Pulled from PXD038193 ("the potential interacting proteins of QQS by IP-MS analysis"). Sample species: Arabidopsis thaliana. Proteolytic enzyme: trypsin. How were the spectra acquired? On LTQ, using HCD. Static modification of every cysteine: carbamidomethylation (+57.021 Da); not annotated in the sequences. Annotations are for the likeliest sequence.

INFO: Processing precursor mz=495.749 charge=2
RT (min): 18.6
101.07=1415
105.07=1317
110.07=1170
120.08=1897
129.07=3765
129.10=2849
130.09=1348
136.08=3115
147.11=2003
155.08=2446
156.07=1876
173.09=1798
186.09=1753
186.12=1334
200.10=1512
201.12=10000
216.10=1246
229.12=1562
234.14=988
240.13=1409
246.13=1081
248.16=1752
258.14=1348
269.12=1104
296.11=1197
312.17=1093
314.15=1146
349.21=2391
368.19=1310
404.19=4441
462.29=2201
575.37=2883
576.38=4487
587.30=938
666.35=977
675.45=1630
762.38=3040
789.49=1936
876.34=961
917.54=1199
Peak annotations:
ion	m/z
y1 +K	147.11
y3 +PC	404.19
y7	762.38
b2 +DI	229.12
b6	587.30
y1-H2O	129.10
y1-NH3	130.09
b7-H2O	666.35
a2	201.12
int(ISG-H2O)	240.13
int(ISG)	258.14
Assignment: DISGLTPCK, 35%
Observed mass: 989.483 Da